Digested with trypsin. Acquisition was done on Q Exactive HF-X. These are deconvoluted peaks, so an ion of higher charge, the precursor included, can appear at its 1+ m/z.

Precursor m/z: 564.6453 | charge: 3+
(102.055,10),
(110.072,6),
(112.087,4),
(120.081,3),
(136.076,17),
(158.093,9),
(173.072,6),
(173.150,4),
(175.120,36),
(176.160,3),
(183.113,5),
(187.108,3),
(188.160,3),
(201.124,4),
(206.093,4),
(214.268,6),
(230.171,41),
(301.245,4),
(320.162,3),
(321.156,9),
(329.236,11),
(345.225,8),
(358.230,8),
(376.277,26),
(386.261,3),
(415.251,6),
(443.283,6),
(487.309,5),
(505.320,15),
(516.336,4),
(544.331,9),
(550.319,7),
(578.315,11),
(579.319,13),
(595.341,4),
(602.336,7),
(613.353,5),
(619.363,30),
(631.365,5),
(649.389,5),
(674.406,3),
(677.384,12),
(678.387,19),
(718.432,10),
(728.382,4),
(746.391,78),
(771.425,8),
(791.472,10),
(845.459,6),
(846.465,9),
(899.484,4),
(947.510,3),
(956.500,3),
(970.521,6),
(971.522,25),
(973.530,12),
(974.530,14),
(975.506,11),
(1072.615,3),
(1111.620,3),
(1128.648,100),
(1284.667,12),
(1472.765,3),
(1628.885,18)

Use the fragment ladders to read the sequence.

The precursor at m/z 564.6453 with charge 3+ has a neutral mass of 1690.914 Da.

y ions, from the C-terminus, starting at water plus a proton (19.018):
y1 376.277: +357.259 = K(+229.16)
y2 505.320: +129.043 = E
y3 619.363: +114.043 = N
y4 718.432: +99.069 = V
MH+ exceeds the last y ion by 973.49, corresponding to a gap of unknown composition

The b series goes from the N-terminus, and its starting value is a proton (1.007):
b1 329.236: +328.229 = V with the terminal +229.16
b2 386.261: +57.025 = G
b3 443.283: +57.022 = G
b4 544.331: +101.048 = T
b5 631.365: +87.034 = S
b6 746.391: +115.026 = D
b7 845.459: +99.068 = V

Joining the ladders at b 845.459 and y 718.432: 129.04 = E

It matches (+229.16)-VGGTSDVEVNEK(+229.16), which is 1690.914 Da by calculation.

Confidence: 0.99
Matched peaks: b6 at 746.391, whole tag at 230.171, y3 at 619.363, y1 at 376.277, y2 at 505.320, b1 at 329.236, E immonium at 102.055, y4 at 718.432, precursor++ at 846.465, b4 at 544.331, y3-NH3 at 602.336, b3 at 443.283, b7 at 845.459, b5 at 631.365, y2-H2O at 487.309, b5-H2O at 613.353, b6-H2O at 728.382, a1 at 301.245, a4 at 516.336, b2 at 386.261, b8-H2O at 956.500